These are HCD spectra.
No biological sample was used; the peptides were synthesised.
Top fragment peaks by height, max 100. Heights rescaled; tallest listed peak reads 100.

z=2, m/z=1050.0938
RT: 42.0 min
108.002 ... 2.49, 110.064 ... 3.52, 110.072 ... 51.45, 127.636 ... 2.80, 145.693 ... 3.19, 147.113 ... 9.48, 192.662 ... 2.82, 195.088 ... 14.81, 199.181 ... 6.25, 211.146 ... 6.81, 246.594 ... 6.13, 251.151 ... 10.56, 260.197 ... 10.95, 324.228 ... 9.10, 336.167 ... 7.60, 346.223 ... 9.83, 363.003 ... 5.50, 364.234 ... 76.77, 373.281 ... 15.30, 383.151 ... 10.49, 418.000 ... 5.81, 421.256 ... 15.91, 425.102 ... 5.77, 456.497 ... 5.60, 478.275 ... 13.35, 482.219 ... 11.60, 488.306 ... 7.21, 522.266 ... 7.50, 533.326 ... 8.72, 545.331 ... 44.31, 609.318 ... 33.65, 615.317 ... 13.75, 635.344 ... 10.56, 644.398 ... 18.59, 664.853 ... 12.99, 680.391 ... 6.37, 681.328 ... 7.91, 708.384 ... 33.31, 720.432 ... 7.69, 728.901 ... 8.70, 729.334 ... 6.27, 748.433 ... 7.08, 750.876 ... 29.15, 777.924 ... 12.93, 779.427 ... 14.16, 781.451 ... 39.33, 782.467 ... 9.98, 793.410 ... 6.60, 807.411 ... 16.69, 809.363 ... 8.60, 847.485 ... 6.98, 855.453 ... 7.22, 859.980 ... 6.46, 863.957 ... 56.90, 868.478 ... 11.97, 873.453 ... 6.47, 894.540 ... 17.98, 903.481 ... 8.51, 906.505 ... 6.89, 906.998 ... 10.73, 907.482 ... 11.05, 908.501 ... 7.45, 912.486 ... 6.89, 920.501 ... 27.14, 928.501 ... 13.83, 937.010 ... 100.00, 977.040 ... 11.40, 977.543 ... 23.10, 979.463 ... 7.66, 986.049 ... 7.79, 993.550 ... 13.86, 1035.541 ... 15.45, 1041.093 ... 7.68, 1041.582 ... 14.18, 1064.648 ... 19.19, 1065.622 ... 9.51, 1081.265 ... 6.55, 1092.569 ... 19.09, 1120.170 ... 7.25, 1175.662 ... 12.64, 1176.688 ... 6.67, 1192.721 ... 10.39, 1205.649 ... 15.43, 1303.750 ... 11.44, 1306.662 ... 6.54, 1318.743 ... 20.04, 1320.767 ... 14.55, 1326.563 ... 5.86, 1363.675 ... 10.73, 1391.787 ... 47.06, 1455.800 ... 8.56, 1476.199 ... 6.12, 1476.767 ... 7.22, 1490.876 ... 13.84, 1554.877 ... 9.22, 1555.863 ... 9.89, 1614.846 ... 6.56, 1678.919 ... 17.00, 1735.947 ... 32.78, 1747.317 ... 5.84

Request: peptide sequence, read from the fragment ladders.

The uncharged mass of the precursor at m/z 1050.0938 (2+) is 2098.173 Da.

y ladder (C-terminus first), start = water + proton (19.018):
y1 147.113: +128.095 = K
y2 260.197: +113.084 = L/I
y3 373.281: +113.084 = L/I
y4 488.306: +115.025 = D
y5 545.331: +57.025 = G
y6 644.398: +99.067 = V
y7 781.451: +137.053 = H
y8 894.540: +113.089 = L/I
y10 1064.648: +170.108 = maybe A + V, or G + L/I; order not shown
y11 1192.721: +128.073 = Q
y12 1320.767: +128.046 = Q
y13 1391.787: +71.020 = A
y? 1678.919: +287.132 = maybe M + R, or T + W; order not shown
y? 1735.947: +57.028 = G
From the end of the y ladder to the whole peptide (MH+): 363.23 = an unread stretch

b ions in order from the N-terminus, measured from a proton (1.007):
b? 364.234: +363.227 = an unread stretch
b? 421.256: +57.022 = G
b? 478.275: +57.019 = G
b? 609.318: +131.043 = M
b? 708.384: +99.066 = V
b? 779.427: +71.043 = A
b? 907.482: +128.055 = Q
b? 1035.541: +128.059 = Q
b? 1092.569: +57.028 = G
b? 1205.649: +113.080 = L/I
b? 1318.743: +113.094 = L/I
b? 1455.800: +137.057 = H
b? 1554.877: +99.077 = V

So far the sequence reads {363.227}GGMVAQQGLLHVGDLLK, with masses in place of the unread parts. Mass does not tell L from I, so L stands for either.

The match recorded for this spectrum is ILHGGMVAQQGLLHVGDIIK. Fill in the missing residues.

ILH accounts for the 363.227 gap (calc. 363.227).
Total: 2098.172 Da calculated, 2098.173 Da from the precursor.

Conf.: 0.99
Labelled peaks:
y1+	147.113
y2+	260.197
y3+	373.281
y4+	488.306
y5+	545.331
y6+	644.398
y7+	781.451
y8+	894.540
y10+	1064.648
y11+	1192.721
y12+	1320.767
y13+	1391.787
y14+	1490.876
y16+	1678.919
y17+	1735.947
y17++	868.478
y18++	937.010
y19++	993.550
b3+	364.234
b4+	421.256
b5+	478.275
b6+	609.318
b7+	708.384
b8+	779.427
b9+	907.482
b10+	1035.541
b11+	1092.569
b12+	1205.649
b13+	1318.743
b14+	1455.800
b15+	1554.877
b15++	777.924
b17++	863.957
b18++	920.501
b19++	977.040
y11-NH3+	1175.662
y12-NH3+	1303.750
y17-NH3++	859.980
y18-NH3++	928.501
b3-H2O+	346.223
b17-NH3++	855.453
a2+	199.181
a7+	680.391
p-H2O++	1041.093
p-NH3++	1041.582
internal HG	195.088
internal LH	251.151
internal HGGM	383.151
imm H	110.072
b19++ 13C	977.543